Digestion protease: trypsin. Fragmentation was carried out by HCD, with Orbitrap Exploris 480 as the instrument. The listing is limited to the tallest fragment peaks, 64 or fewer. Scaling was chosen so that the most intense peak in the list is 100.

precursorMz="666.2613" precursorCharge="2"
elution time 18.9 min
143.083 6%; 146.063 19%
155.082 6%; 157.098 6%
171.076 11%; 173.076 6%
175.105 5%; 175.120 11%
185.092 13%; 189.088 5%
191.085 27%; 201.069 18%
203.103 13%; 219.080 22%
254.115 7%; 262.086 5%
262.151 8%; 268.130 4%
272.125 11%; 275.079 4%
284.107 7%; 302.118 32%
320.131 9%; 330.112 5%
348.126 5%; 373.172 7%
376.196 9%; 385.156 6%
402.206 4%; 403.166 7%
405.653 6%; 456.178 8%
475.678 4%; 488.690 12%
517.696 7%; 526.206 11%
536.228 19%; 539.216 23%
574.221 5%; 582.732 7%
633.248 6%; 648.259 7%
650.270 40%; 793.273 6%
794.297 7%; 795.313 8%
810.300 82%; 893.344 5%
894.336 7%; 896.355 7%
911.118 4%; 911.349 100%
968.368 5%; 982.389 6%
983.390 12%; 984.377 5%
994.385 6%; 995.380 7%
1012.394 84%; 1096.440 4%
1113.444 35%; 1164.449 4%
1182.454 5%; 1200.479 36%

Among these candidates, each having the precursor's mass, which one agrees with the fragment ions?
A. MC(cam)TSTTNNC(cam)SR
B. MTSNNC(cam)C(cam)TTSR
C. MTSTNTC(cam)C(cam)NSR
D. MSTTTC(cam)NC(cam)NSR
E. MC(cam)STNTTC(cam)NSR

Candidate D. The counts of b and y ions that match are 5 for A, 5 for B, 9 for C, 14 for D and 5 for E.

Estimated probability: 0.99
Ion assignments:
mz,ion
171.076,internal ST-H2O
175.120,y1
185.092,internal TT-H2O
189.088,internal ST
191.085,a2
201.069,b2-H2O
203.103,internal TT
219.080,b2
262.086,internal TC(cam)
262.151,y2
275.079,internal C(cam)N
302.118,b3-H2O
320.131,b3
376.196,y3
403.166,b4-H2O
405.653,y6^2
456.178,y7^2
536.228,y4
633.248,y5-NH3
650.270,y5
793.273,y6-NH3
810.300,y6
893.344,y7-H2O
911.349,y7
994.385,y8-H2O
995.380,y8-NH3
1012.394,y8
1113.444,y9
1182.454,y10-H2O
1200.479,y10